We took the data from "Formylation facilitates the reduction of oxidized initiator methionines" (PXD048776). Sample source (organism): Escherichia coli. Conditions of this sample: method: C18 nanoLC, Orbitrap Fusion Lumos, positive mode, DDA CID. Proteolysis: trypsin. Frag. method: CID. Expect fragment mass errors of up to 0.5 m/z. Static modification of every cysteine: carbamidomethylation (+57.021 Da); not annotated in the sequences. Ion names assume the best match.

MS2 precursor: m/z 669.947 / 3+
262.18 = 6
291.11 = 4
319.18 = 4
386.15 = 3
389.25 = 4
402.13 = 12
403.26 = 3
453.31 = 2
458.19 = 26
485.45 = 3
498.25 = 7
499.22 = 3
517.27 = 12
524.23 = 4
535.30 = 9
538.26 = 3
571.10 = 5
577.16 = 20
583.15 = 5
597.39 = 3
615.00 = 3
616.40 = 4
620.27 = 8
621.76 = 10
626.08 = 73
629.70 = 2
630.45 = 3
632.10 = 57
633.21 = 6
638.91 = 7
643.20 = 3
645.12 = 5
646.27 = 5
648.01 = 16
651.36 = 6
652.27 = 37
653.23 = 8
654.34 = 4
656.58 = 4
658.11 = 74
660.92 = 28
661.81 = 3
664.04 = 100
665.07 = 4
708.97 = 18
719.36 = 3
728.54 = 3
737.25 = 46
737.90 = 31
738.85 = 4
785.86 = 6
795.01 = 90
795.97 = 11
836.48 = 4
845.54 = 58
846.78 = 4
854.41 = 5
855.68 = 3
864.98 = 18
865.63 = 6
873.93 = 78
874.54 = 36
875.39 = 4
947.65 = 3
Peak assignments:
498.25  y4
597.39  y5
854.41  y7
621.76  y11²⁺
708.97  y13²⁺
737.25  y14²⁺
795.01  y15²⁺
845.54  y16²⁺
873.93  y17²⁺
632.10  y18³⁺
262.18  b3
319.18  b4
535.30  b6
864.98  y17-H2O²⁺
402.13  b5-H2O
517.27  b6-H2O
664.04  parent-H2O³⁺
403.26  b5-H2O+i
499.22  y4+i
Plausible peptides:
#1 GGFGTDGSSTGDDQEVGEHR (confidence 0.99)
Mods: none
Elemental formula: C79H118N26O36
Intensity explained: 52%
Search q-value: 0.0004
From protein: NAD(P) transhydrogenase subunit beta (pntB, P0AB69)
Residues whose order the peaks leave open: T10-D13, Q14-E15, G17-R20